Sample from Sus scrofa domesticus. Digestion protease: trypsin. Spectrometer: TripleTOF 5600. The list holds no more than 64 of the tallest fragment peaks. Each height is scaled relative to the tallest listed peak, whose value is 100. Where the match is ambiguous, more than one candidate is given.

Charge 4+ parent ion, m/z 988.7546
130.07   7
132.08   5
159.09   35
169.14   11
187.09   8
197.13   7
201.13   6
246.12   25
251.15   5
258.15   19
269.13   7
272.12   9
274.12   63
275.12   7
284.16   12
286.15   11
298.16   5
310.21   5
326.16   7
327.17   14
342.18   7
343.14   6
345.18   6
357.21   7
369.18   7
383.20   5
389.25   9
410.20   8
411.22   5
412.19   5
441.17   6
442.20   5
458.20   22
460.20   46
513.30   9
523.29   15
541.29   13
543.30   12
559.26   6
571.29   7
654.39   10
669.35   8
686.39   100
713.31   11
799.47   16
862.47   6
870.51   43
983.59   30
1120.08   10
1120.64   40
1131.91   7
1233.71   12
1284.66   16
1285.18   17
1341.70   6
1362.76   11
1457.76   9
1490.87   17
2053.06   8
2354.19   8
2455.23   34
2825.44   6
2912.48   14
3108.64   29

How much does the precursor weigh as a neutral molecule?
The value is 3950.989 Da, the product of (m/z − 1.00728) and 4.

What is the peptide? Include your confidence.
1. SWWVGDIPVSGSLLTDWSQDTMKELHLAIPAEITR, almost certain

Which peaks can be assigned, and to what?
159.09 → W immonium
169.14 → PV-28 internal
197.13 → PV internal
201.13 → SL internal
246.12 → a2
258.15 → y2-18
272.12 → VGD internal
274.12 → b2
284.16 → PVS internal
286.15 → WV internal
310.21 → IPV internal
345.18 → SGSL internal
389.25 → y3
458.20 → WVGD internal
460.20 → b3
541.29 → PVSGSL internal
669.35 → y6-17
686.39 → y6
713.31 → b6-18
799.47 → y7
870.51 → y8
983.59 → y9
1120.08 → y19^2
1120.64 → y10
1131.91 → y31^3
1284.66 → y22^2
1362.76 → y12
1490.87 → y13
2053.06 → y18
2354.19 → y20
2455.23 → y21
2825.44 → y25
2912.48 → y26

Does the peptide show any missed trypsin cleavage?
1, namely after K23.

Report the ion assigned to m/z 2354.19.
The signal at m/z 2354.19 corresponds to y20, namely the last 20 residues (DWSQDTMKELHLAIPAEITR), charge 1+.

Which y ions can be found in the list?
y3, y6, y7, y8, y9, y10, y12, y13, y18, y19, y20, y21, y22, y25, y26 and y31.

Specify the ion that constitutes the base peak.
Identity of m/z 686.39: y6 - the last 6 residues (PAEITR), charge 1+.